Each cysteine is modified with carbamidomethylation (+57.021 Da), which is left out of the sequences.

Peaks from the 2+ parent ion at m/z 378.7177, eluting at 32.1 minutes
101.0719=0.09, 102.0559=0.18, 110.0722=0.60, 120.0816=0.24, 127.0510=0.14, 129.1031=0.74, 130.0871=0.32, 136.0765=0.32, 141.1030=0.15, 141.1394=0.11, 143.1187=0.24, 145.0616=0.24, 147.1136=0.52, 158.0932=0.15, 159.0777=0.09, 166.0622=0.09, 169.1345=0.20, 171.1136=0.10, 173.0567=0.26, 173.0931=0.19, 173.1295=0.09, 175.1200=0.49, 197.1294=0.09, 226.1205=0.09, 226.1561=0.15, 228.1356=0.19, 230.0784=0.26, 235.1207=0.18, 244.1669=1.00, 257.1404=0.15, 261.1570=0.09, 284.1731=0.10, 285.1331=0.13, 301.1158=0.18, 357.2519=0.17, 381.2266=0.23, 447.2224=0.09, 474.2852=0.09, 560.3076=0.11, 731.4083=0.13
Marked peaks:
  147.1136 y1 +K
  244.1669 y2 +P
  357.2519 y3 +I
  173.0567 b2 +DG
  230.0784 b3 +G
  301.1158 b4 +A
  129.1031 y1-H2O
  130.0871 y1-NH3
  226.1561 y2-H2O
  145.0616 a2
  228.1356 int. GAV
Best candidate: DGGAVIPK
P(correct): 99%
Calculated monoisotopic mass: 755.4178 Da | Bonds covered: 6 of 7 | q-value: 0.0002 | From protein: S-adenosylmethionine synthase (SAM2, A0A1D8PF68) | Protein positions: 181-188 | Measured neutral mass: 755.421 Da

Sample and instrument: Taxon: Candida albicans. Sample conditions: material: isolated mitochondria; extract: FASP trypsin digest. The digest was prepared with trypsin. Spectra from LTQ Orbitrap Elite, fragmentation method HCD.